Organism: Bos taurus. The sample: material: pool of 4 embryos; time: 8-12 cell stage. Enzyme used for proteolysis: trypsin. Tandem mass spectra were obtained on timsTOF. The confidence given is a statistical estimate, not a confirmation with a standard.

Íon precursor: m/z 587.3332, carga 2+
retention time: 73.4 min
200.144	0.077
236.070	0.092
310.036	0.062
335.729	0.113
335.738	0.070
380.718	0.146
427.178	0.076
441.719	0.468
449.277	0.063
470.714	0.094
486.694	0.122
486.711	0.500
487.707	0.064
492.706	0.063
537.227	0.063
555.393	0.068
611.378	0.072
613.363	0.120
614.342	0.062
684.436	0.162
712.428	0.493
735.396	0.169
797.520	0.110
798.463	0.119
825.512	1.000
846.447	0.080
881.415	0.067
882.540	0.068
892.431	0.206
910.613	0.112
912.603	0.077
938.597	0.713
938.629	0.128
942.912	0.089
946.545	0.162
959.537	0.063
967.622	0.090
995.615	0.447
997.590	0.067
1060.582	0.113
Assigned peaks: y2 236.070, a6 684.436, b6 712.428, a7 797.520, b7 825.512, y7 846.447, b8 938.597, y8 959.537, a9 967.622, b9 995.615, y9 1060.582
Proposed peptides:
#1 ITLRVELLGC[+57.0215] [99%]
Molecular formula: C51H92N14O15S; Precursor error: -5.9 ppm; Share of listed intensity explained: 49%; Cleavages seen: 7 of 9; Source protein: Lactadherin (MFGE8, Q95114); Residues: 418-427; Neutral mass: 1172.652 Da; Order taken from the database: R4-E6